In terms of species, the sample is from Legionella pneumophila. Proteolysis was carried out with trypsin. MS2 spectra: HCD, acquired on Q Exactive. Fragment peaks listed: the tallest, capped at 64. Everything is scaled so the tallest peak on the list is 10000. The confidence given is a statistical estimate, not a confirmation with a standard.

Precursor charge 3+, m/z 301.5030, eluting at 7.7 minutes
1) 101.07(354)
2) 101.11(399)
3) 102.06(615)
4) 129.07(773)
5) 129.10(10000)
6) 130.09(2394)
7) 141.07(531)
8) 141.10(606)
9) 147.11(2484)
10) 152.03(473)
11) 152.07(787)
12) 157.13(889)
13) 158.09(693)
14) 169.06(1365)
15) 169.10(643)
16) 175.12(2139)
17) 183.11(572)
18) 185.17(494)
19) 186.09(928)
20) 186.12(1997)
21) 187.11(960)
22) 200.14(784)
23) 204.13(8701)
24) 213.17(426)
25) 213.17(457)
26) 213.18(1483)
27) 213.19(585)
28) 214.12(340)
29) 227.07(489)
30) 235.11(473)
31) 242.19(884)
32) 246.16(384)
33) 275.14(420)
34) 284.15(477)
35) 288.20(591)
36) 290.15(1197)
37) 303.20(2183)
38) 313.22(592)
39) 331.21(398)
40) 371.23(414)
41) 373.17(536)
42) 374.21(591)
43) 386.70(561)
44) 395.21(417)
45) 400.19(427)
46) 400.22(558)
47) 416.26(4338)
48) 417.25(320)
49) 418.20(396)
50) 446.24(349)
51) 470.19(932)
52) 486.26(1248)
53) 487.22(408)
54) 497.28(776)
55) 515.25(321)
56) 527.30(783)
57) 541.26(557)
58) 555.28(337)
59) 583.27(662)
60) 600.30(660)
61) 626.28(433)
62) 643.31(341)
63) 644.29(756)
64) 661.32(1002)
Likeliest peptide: LKEDNVGK
Estimated confidence: 99%
PTMs: none
Precursor error: +0.3 ppm
Share of listed intensity explained: 56%
Backbone bonds with an ion: 7 of 7
Residues whose order the peaks leave open: none
Peak identities:
  101.11 imm(K)
  102.06 imm(E)
  129.10 y(1)-H2O+
  130.09 y(1)-NH3+
  147.11 y(1)+
  186.12 y(2)-H2O+
  187.11 y(2)-NH3+
  204.13 y(2)+
  242.19 b(2)+
  303.20 y(3)+
  371.23 b(3)+
  373.17 internal KED
  386.70 y(7)-NH3++
  395.21 y(7)++
  400.22 y(4)-NH3+
  417.25 y(4)+
  486.26 b(4)+
  487.22 internal KEDN
  515.25 y(5)-NH3+
  583.27 b(5)-NH3+
  600.30 b(5)+
  643.31 y(6)-H2O+
  644.29 y(6)-NH3+
  661.32 y(6)+